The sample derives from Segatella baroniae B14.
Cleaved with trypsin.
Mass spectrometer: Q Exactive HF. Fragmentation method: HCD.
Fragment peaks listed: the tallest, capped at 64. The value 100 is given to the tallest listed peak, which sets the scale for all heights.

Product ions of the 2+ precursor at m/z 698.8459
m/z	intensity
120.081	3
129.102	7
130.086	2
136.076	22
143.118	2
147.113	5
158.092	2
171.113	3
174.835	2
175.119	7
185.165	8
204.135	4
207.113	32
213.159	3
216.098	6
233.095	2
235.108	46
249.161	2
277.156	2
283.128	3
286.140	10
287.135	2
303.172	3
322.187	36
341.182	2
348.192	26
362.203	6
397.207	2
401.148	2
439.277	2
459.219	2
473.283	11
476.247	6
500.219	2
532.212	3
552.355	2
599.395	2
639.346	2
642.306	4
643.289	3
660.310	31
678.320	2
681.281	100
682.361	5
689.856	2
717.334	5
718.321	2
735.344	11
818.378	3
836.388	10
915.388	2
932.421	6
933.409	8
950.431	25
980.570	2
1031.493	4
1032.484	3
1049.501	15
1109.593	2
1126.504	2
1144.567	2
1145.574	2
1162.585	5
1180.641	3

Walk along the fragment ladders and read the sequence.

The precursor m/z of 698.8459 at charge 2+ translates to a neutral mass of 1395.677 Da.

Reading from the C-terminal end, the y series starts at water plus a proton (19.018):
y1 147.113: +128.095 = K
y2 204.135: +57.022 = G
y4 362.203: +158.068 = possibly A + S, or G + T
y5 476.247: +114.044 = N
y? 678.320: +202.073 = possibly A + M, or D + S
y? 735.344: +57.024 = G
y? 836.388: +101.044 = T
y? 950.431: +114.043 = N
y? 1049.501: +99.070 = V
y? 1162.585: +113.084 = L/I
Taking the last y ion from MH+ leaves 234.10 = possibly A + Y, or F + S, or H + P

b series from the N-terminal end, starting value H+ (1.007):
b2 235.108: +234.101 = possibly A + Y, or F + S, or H + P
b3 348.192: +113.084 = L/I

Result: <gap 234.101>LVNTG<gap 202.073>N<gap 158.068>GK, incomplete where a mass is shown. L stands for leucine or isoleucine, which have the same mass.

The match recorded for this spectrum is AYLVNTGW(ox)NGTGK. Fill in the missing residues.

The gap of 234.101 is AY, calculated 234.100.
The gap of 202.073 is W(ox), calculated 202.074.
The gap of 158.068 is GT, calculated 158.069.
Peptide mass: 1395.678 Da (calculated).

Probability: 0.90
Interpreted peaks: 147.113 is y1 | 204.135 is y2 | 362.203 is y4 | 476.247 is y5 | 678.320 is y6 | 735.344 is y7 | 836.388 is y8 | 950.431 is y9 | 1049.501 is y10 | 1162.585 is y11 | 235.108 is b2 | 348.192 is b3 | 129.102 is y1-H2O | 130.086 is y1-NH3 | 459.219 is y5-NH3 | 660.310 is y6-H2O | 717.334 is y7-H2O | 718.321 is y7-NH3 | 818.378 is y8-H2O | 932.421 is y9-H2O | 933.409 is y9-NH3 | 1031.493 is y10-H2O | 1032.484 is y10-NH3 | 1144.567 is y11-H2O | 207.113 is a2 | 185.165 is int LV-CO | 213.159 is int LV | 216.098 is int NT | 249.161 is int YL-CO | 277.156 is int YL | 136.076 is immonium Y | 1145.574 is y11-H2O isotope